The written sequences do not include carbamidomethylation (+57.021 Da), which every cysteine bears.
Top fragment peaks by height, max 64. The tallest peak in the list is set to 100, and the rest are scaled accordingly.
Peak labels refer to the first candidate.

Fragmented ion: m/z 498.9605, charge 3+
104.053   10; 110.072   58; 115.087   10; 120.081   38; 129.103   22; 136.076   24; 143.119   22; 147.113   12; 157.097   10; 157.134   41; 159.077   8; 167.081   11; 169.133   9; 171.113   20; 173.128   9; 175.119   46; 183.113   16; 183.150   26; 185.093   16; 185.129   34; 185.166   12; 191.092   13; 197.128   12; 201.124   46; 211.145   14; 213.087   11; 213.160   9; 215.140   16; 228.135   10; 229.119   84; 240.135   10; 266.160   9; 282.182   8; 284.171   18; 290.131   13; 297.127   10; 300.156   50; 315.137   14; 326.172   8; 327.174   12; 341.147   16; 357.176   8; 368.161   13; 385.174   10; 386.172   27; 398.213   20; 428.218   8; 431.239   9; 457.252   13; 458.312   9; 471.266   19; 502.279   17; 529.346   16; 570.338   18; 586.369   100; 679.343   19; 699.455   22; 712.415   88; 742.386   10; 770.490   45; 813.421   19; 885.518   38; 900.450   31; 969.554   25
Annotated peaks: 712.42 -> y6; 110.07 -> Imm-H; 300.16 -> internal AVE; 157.13 -> a2; 120.08 -> Imm-F; 185.13 -> b2; 969.55 -> y9; 129.10 -> y1-H2O; 284.17 -> y2; 502.28 -> y4; 147.11 -> y1; 431.24 -> y3; 266.16 -> y2-H2O; 282.18 -> internal PLA
Best match: LAVELGSLPLAFHK
Estimated probability: 99%
Close rivals: -
Modified residues: none | Monoisotopic mass: 1493.8606 Da | Explained intensity: 30% | Bond coverage: 7 of 13 | Protein's organism: Streptomyces rimosus | Measured neutral mass: 1493.860 Da | Stretches of unproven order: L1-A2, V3-L5, G6-L8, P9-L10

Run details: organism=Streptomyces rimosus subsp. rimosus. Sample conditions: material: cells. Digested with trypsin. Analysis was carried out on Q Exactive HF. The peak lists were processed by MaxQuant, which moves fragments of known charge to their 1+ m/z.